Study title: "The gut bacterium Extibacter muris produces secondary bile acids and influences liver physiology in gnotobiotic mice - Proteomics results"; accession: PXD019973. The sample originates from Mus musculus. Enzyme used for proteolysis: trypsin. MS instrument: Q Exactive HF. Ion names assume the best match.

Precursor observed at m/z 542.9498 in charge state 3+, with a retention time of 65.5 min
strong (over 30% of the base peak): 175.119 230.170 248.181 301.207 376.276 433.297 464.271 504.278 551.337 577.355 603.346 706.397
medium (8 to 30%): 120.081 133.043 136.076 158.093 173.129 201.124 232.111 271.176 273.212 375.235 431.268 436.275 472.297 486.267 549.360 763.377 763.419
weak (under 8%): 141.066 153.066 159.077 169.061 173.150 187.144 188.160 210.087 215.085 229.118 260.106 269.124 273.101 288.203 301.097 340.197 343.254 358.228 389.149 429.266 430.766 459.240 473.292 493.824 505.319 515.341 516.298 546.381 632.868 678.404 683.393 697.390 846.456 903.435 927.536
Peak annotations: 175.119 is y1 +R, 288.203 is y2 +L, 375.235 is y3 +S, 504.278 is y4 +E, 603.346 is y5 +V, 763.377 is y6 +C[Carbamidomethyl], 301.207 is b1 +[TMT6plex]-A, 464.271 is b2 +Y, 577.355 is b3 +L, 706.397 is b4 +E, 763.419 is b5 +G, 158.093 is y1-NH3, 271.176 is y2-NH3, 486.267 is y4-H2O, 903.435 is y8-H2O, 846.456 is b6-H2O, 273.212 is a1, 436.275 is a2, 549.360 is a3, 678.404 is a4, 141.066 is int(GT-H2O), 159.077 is int(GT), 173.129 is int(SL-CO), 201.124 is int(SL), 229.118 is int(VE), 232.111 is int(C[Carbamidomethyl]V-CO), 260.106 is int(C[Carbamidomethyl]V), 389.149 is int(C[Carbamidomethyl]VE), 133.043 is C(cam) immonium, 136.076 is Y immonium, 230.170 is cleaved tag
Rank 1: [TMT6plex]-AYLEGTC[Carbamidomethyl]VESLR
ID confidence: almost certain, 99%
Formula: C67[13C]4H116N17[15N]O23S; Theoretical neutral mass: 1625.8286 Da; Bond coverage: 11 of 11; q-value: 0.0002; Order taken from the database: none